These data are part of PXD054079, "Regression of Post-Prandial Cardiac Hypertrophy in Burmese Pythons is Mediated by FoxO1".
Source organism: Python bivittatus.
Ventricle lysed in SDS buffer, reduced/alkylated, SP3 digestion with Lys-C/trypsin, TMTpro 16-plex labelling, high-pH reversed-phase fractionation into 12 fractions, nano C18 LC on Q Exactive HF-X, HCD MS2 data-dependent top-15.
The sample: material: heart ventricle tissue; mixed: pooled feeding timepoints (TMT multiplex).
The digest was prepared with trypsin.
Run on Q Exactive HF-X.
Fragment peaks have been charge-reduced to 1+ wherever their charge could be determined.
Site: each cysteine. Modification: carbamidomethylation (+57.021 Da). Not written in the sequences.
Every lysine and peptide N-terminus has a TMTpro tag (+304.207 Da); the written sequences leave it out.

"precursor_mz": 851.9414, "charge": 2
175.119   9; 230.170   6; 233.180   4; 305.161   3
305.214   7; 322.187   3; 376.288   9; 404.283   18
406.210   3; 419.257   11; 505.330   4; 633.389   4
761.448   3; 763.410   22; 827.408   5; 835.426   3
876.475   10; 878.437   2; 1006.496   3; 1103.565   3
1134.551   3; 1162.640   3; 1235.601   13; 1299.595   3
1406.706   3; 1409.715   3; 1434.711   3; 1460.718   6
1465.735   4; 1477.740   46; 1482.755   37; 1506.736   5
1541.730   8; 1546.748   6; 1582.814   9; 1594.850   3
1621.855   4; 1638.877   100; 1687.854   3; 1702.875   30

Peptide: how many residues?
12 amino acid residues.

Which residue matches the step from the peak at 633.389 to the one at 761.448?
The gap is 128.059, which matches glutamine (Q), residue mass 128.059.

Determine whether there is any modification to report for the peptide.
Yes - oxidation on M8.

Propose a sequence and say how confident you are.
VTQQDSGM(+15.99)ITFR
Probability correct: 99%

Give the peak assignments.
175.119 is y(1), 305.161 is y(2)-NH3, 305.214 is cleaved tag, 322.187 is y(2), 376.288 is a(1), 404.283 is b(1), 406.210 is y(3)-NH3, 505.330 is b(2), 633.389 is b(3), 761.448 is b(4), 763.410 is y(7)-CH4SO, 827.408 is y(7), 876.475 is b(5), 878.437 is y(8)-CH4SO, 1006.496 is y(9)-CH4SO, 1103.565 is b(8)-CH4SO, 1134.551 is y(10)-CH4SO, 1235.601 is y(11)-CH4SO, 1299.595 is y(11), 1702.875 is p

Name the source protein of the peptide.
Obscurin-like (LOC103050996, A0A9F5N7B2), residues 769 to 780.

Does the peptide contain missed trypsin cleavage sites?
Missed cleavages: none.

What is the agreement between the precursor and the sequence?
The error is +0.1 ppm relative to the theoretical m/z of 851.9413.

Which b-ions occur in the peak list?
b1, b2, b3, b4 and b5.